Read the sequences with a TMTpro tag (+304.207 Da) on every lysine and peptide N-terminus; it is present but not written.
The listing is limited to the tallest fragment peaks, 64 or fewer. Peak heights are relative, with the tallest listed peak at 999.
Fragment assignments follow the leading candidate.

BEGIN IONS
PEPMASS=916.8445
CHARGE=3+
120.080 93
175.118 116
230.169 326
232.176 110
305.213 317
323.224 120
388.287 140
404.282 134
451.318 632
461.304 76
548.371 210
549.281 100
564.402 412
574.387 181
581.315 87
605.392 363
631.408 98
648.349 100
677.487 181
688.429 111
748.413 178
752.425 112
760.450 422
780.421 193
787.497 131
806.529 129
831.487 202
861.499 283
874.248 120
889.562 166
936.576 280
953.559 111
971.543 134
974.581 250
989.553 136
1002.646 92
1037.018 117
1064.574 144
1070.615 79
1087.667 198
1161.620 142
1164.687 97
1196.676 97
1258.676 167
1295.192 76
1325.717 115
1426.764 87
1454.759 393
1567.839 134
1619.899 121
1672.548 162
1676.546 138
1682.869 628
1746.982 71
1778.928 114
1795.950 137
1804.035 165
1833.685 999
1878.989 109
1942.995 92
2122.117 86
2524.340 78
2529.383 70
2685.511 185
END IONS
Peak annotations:
451.32,y1
1682.87,b10
564.40,y2
1454.76,b8
305.21,tag ion
677.49,y3
889.56,y5-CH4SO
1795.95,b11
1567.84,b9
806.53,y4
1325.72,b7
1778.93,b11-NH3
953.56,y5
1878.99,b12-CH4SO
1196.68,b6
1943.00,b12
1002.65,y6-CH4SO
1426.76,a8
Best hit: KGSGEEEEIDIM[Oxidation]ELLK [very high, 98%]
Mods: oxidation on M12 | Formula: C101[13C]21H205N21[15N]6O40S | Calculated mass: 2747.5084 Da | Mass error: +1.2 ppm | Bond coverage: 10 of 15 | Protein match: Titin (Ttn, A2ASS6) | Location: 9457-9472 | Observed mass: 2747.512 Da | Residues whose order the peaks leave open: K1-E6

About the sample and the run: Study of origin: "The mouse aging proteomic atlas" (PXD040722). The sample analysed here came from Mus musculus. The sample: strain: C57BL/6J; genotype: wild type; mixed in run: ages 6, 15, 24 and 30 months. Digestion of the proteins employed trypsin. Mass spectrometer: Orbitrap Fusion Lumos.